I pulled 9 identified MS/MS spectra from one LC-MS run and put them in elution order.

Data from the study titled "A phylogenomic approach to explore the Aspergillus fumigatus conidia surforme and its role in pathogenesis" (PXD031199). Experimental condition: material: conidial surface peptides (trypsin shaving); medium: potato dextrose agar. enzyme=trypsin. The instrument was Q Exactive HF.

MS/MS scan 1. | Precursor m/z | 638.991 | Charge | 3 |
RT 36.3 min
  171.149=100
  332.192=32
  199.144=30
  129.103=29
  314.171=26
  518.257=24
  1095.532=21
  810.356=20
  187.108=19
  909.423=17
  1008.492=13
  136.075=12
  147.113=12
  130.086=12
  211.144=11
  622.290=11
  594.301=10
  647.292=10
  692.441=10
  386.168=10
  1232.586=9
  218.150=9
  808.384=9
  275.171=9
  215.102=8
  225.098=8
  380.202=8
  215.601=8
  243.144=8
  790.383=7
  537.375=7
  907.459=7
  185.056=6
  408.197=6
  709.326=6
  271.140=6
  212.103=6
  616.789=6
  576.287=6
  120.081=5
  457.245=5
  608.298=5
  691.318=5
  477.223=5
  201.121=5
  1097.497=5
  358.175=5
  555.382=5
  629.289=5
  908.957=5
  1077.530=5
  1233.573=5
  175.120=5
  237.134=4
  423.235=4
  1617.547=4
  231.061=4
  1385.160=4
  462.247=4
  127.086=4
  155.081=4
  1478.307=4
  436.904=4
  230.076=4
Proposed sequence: VVDVGGGVHSVVYEGEGGAK (0.99)
Annotated peaks: y1-18 (129.103) | y1-17 (130.086) | immonium Y (136.075) | y1 (147.113) | a2 (171.149) | int. SV (187.108) | b2 (199.144) | y2-17 (201.121) | int. VD (215.102) | y2 (218.150) | int. HS (225.098) | int. VH (237.134) | int. VGGG (271.140) | y3 (275.171) | b3 (314.171) | y4 (332.192) | int. VHSV (423.235) | y6 (518.257) | y12^2+ (616.789) | y7-18 (629.289) | y7 (647.292) | y8 (810.356) | b10 (907.459) | y9 (909.423) | y10 (1008.492) | y11-18 (1077.530) | y11 (1095.532) | y12 (1232.586)

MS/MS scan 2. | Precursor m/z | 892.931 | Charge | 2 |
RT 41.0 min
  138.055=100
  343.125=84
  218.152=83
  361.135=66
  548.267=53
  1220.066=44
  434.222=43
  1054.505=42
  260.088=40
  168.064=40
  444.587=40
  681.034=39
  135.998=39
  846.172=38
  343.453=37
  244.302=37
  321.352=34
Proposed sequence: SGDTITGVTYELNGETK (0.90)
Annotated peaks: b3 (260.088) | b4-18 (343.125) | b4 (361.135) | y4 (434.222) | y5 (548.267) | y9 (1054.505)

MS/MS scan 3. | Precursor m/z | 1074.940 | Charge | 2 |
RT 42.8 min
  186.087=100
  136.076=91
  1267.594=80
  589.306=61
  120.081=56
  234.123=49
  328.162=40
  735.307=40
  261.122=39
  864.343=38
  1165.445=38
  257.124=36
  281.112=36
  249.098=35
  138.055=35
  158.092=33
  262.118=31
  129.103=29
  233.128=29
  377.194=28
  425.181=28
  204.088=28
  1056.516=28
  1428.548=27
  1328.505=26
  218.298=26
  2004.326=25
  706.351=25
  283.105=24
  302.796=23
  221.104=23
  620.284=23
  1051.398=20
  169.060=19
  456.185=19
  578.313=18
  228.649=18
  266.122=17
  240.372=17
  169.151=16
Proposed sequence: [Gln->pyro-Glu]-QHKGGEDEADDYVAANANFD (0.90)
Annotated peaks: immonium F (120.081) | immonium Y (136.076) | a2 (221.104) | b2 (249.098) | int. AAN (257.124) | y2 (281.112) | int. AANA (328.162) | b3 (377.194) | b6 (620.284) | b7 (735.307) | b8 (864.343) | b11 (1165.445) | b12 (1328.505)

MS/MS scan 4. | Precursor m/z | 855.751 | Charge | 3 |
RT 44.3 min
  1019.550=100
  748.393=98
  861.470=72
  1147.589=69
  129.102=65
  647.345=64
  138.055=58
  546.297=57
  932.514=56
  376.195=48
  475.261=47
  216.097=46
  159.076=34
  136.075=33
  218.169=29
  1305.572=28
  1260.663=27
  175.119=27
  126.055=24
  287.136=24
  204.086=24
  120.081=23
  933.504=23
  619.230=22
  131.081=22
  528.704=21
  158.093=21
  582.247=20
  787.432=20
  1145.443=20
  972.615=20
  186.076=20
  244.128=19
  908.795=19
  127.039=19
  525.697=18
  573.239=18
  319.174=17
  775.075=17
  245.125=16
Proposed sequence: SAGAKGDGSTDDTAAIQSALTTAVGSGR (0.99)
Annotated peaks: a2 (131.081) | y1-17 (158.093) | b2 (159.076) | y1 (175.119) | b3 (216.097) | int. TAA (244.128) | b4 (287.136) | y3 (319.174) | y4 (376.195) | y5 (475.261) | y6 (546.297) | b13-18^2+ (573.239) | b13^2+ (582.247) | y7 (647.345) | y8 (748.393) | y9 (861.470) | y10 (932.514) | y11 (1019.550) | y12 (1147.589) | b15 (1305.572)

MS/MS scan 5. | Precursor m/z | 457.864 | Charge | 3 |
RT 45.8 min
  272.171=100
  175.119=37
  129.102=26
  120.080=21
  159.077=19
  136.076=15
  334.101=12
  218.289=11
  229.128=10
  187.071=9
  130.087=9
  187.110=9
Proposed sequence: SADHESEDQTPR (0.90)
Annotated peaks: b2 (159.077) | y1 (175.119) | int. AD (187.071) | y3^2+ (187.110) | y2 (272.171)

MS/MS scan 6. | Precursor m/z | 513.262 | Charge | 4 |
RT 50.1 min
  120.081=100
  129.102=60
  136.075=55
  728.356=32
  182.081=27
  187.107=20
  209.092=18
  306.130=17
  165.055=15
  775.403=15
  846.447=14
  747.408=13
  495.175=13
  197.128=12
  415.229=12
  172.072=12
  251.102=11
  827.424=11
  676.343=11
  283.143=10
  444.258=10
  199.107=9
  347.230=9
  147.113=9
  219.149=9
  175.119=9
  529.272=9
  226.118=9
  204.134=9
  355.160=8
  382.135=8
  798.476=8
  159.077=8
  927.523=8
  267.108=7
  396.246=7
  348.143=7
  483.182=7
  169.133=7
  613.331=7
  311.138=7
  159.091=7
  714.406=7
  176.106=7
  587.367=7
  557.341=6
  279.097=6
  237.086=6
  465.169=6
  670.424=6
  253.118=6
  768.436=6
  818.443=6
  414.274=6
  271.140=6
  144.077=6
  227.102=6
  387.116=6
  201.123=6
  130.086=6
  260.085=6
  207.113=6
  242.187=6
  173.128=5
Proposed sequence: NGVDYIKGTGAFVDEHTVK (0.90)
Annotated peaks: immonium F (120.081) | y1-18 (129.102) | y1-17 (130.086) | immonium Y (136.075) | a2 (144.077) | y1 (147.113) | b2 (172.072) | b3 (271.140) | y3 (347.230) | int. DEH (382.135) | int. DEHT (483.182) | y5 (613.331) | y6 (728.356) | y7 (827.424)

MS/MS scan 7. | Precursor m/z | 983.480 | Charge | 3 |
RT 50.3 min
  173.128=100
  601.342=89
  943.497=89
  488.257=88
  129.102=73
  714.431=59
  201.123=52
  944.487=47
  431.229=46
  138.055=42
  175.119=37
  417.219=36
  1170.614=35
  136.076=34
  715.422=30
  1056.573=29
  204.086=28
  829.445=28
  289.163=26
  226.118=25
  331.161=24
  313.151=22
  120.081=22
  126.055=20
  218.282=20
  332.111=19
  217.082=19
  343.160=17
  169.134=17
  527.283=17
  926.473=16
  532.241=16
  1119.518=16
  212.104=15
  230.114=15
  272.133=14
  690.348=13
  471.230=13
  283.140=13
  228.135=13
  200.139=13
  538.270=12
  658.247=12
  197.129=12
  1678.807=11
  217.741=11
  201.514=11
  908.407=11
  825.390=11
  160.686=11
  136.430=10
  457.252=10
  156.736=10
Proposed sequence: TVSDKPVYGDGVTDDTQNINDILAQNR (0.90)
Annotated peaks: immonium Y (136.076) | int. PV-28 (169.134) | a2 (173.128) | y1 (175.119) | int. PV (197.129) | int. NI-28 (200.139) | b2 (201.123) | int. TQ-18 (212.104) | int. TD (217.082) | int. NI (228.135) | int. TQ (230.114) | y2-17 (272.133) | y2 (289.163) | int. SDK-18 (313.151) | int. SDK (331.161) | int. IND (343.160) | y3 (417.219) | y4-17 (471.230) | y4 (488.257) | int. PVYGD (532.241) | y5 (601.342) | y6 (714.431) | y7 (829.445) | y8-17 (926.473) | y8 (943.497) | y9 (1056.573) | b11 (1119.518) | y10 (1170.614)

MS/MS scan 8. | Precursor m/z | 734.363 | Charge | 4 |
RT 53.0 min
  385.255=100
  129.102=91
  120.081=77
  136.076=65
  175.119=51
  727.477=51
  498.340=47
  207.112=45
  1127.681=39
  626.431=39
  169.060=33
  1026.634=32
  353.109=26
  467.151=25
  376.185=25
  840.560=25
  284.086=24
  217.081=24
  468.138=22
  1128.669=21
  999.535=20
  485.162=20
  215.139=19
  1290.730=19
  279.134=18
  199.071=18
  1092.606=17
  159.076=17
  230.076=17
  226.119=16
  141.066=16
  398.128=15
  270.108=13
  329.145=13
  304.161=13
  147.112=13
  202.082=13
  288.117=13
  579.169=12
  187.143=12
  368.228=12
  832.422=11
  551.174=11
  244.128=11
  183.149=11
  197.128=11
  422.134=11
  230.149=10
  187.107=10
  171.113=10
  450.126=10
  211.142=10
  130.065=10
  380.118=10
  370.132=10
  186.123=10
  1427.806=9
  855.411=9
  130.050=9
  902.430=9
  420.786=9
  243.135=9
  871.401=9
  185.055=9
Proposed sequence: EGDNSEASFGGVDKNHYTGELTKIPLR (0.90)
Annotated peaks: immonium F (120.081) | immonium Y (136.076) | a2 (159.076) | b2-18 (169.060) | y1 (175.119) | int. IP-28 (183.149) | int. LT-28 (187.143) | int. LT-18 (197.128) | int. SE-18 (199.071) | int. NS (202.082) | int. IP (211.142) | int. LT (215.139) | int. SE (217.081) | int. DN (230.076) | int. TK (230.149) | int. EL (243.135) | int. DK (244.128) | int. SEA-18 (270.108) | b3-18 (284.086) | int. SEA (288.117) | int. GGVD (329.145) | y3-17 (368.228) | y3 (385.255) | b4-18 (398.128) | y7^2+ (420.786) | b5-18 (485.162) | y4 (498.340) | y5 (626.431) | y6 (727.477) | y7 (840.560) | y18^2+ (999.535) | y9 (1026.634) | y10 (1127.681) | y11 (1290.730) | y12 (1427.806)

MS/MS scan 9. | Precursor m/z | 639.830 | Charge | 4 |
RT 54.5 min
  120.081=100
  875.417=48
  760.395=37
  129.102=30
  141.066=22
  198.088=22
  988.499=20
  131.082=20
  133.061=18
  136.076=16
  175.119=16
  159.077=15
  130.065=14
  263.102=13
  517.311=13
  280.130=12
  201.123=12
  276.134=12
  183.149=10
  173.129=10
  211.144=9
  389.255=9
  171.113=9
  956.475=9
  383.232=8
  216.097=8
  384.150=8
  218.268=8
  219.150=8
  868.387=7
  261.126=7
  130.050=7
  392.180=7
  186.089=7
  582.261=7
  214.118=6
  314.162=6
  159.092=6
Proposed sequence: GTGAFVDEHTVKVNLLDGGEQTLR (0.90)
Annotated peaks: immonium F (120.081) | a2 (131.082) | b2-18 (141.066) | b2 (159.077) | int. TV-28 (173.129) | y1 (175.119) | b3-18 (198.088) | int. TV (201.123) | int. VN (214.118) | b3 (216.097) | int. GAF (276.134) | y3 (389.255) | y4 (517.311) | y7 (760.395) | y8 (875.417) | y9 (988.499)